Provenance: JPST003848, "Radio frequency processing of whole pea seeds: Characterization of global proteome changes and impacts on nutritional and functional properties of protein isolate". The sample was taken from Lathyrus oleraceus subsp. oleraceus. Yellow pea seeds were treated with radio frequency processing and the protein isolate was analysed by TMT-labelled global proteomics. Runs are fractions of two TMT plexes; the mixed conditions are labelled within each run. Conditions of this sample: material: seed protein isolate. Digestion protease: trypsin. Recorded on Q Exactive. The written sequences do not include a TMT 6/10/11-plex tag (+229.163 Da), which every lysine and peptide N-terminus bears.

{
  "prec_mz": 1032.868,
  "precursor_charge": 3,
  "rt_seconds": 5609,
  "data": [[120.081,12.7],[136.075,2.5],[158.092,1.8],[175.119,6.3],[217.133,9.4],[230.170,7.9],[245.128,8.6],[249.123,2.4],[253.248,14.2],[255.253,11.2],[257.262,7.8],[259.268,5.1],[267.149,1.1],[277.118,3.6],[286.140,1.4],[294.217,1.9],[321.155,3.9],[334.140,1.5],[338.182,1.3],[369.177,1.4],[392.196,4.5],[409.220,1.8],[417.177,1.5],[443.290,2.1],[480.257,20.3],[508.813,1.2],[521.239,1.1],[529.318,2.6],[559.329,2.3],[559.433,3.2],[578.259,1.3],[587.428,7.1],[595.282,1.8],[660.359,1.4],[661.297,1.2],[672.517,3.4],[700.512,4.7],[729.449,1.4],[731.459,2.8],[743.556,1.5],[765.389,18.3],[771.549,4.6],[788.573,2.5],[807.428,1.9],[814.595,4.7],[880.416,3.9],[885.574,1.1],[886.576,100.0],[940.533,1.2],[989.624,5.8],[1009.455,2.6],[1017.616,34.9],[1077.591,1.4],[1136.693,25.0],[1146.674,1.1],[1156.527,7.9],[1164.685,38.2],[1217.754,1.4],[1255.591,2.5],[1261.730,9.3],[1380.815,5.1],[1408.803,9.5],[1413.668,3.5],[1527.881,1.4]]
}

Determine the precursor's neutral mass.
3095.582 Da, from (m/z − 1.00728) × 3.

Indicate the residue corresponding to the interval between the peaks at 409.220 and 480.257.
Delta = 71.037; match: alanine (A) (residue mass 71.037).

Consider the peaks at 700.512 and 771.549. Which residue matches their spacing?
That is a gap of 71.037, so it matches alanine (A) (residue mass 71.037).

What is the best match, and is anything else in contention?
KIADMFPFFEGTVFENGIDAAYR - confident

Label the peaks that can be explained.
* 175.119 = y1
* 338.182 = y2
* 409.220 = y3
* 480.257 = y4
* 595.282 = y5
* 765.389 = y7
* 1255.591 = y22^2+
* 587.428 = b1
* 294.217 = b1^2+
* 700.512 = b2
* 771.549 = b3
* 886.576 = b4
* 1017.616 = b5
* 1164.685 = b6
* 1261.730 = b7
* 1408.803 = b8
* 158.092 = y1-NH3
* 321.155 = y2-NH3
* 392.196 = y3-NH3
* 578.259 = y5-NH3
* 1146.674 = b6-H2O
* 559.433 = a1
* 672.517 = a2
* 743.556 = a3
* 989.624 = a5
* 1136.693 = a6
* 1380.815 = a8
* 217.133 = internal FP-CO
* 245.128 = internal FP
* 249.123 = internal FE-CO
* 277.118 = internal FE
* 286.140 = internal GID
* 334.140 = internal FEG
* 521.239 = internal PFFE
* 120.081 = immonium F
* 136.075 = immonium Y
* 230.170 = whole tag